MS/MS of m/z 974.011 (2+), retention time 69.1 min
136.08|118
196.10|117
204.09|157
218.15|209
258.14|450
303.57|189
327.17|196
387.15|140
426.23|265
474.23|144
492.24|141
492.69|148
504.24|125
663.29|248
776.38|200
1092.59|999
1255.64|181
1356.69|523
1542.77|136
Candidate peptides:
#1 SAVFSVTYPSSDIYLVAK: probable
Modifications: none; Intensity explained: 67%; Bond coverage: 7 of 17; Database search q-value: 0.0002; Protein: Dedicator of cytokinesis 8 (DOCK8, E1BNA6); Position in protein: 361-378; Species: Bos taurus
What each peak is:
218.15 → y2
1092.59 → y10
1255.64 → y11
1356.69 → y12
1542.77 → y14
258.14 → b3
492.24 → b5
474.23 → b5-H2O
663.29 → int(PSSDIY)
136.08 → immonium Y

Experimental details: Organism: Bos taurus. The study asks why Holstein dairy cows with high milk urea concentrations have lower renal clearance of urea, uric acid and creatinine. It compares renal clearance and the kidney cortex and medulla proteome of 9 high-milk-urea cows with 9 low-milk-urea cows kept on the same diet. Sample details: strain: German Holstein; material: kidney cortex and medulla; medium: total mixed ration, 15% crude protein. Proteolysis: trypsin. The instrument was Q Exactive HF.